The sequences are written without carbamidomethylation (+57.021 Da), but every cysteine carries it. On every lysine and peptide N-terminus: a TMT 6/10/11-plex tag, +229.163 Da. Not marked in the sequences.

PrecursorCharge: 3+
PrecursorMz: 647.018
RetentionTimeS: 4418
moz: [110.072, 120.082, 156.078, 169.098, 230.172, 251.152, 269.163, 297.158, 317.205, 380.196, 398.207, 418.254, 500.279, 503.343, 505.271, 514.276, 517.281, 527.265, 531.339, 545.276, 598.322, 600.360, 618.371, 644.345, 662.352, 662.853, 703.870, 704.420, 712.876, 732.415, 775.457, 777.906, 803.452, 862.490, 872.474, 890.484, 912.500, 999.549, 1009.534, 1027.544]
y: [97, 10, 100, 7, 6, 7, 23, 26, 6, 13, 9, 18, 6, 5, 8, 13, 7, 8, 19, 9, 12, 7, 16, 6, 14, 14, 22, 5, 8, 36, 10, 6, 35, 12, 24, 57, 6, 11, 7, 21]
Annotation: y1 +H (156.078) | y2 +L (269.163) | y8 (912.500) | b1 +S (317.205) | b2 +T (418.254) | b3 +I (531.339) | b4 +S (618.371) | b5 +N (732.415) | b6 +A (803.452) | b7 +S (890.484) | b8 +H (1027.544) | b8++ (514.276) | b10++ +PA (598.322) | b11++ +Q (662.352) | b12++ +T (712.876) | y2-H2O (251.152) | b4-H2O (600.360) | b7-H2O (872.474) | b8-H2O (1009.534) | b8-H2O++ (505.271) | b12-H2O++ (703.870) | a3 (503.343) | a5 (704.420) | a6 (775.457) | a7 (862.490) | a8 (999.549) | int(PA) (169.098) | int(PAQ) (297.158) | int(PAQT) (398.207) | int(PAQTF) (545.276) | int(PAQTFV) (644.345) | imm. H (110.072) | imm. F (120.082) | intact tag (230.172) | b11++ 13C (662.853)
Plausible peptides:
1. STISNASHPAQTFVLH 99%
Theoretical neutral mass: 1938.0162 Da | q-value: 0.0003 | Source protein: Aminotransferase class I and II (Dhaf_2948, B8FYP8) | Protein's organism: Desulfitobacterium hafniense | Order not fixed by the main ion series: P9-A10, F13-V14

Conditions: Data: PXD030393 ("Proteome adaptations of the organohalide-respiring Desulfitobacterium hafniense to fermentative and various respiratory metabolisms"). The sample was taken from Desulfitobacterium hafniense DCB-2. The protein sample was treated with trypsin for digestion. Instrument used: Orbitrap Fusion Lumos. Fragmentation used: HCD.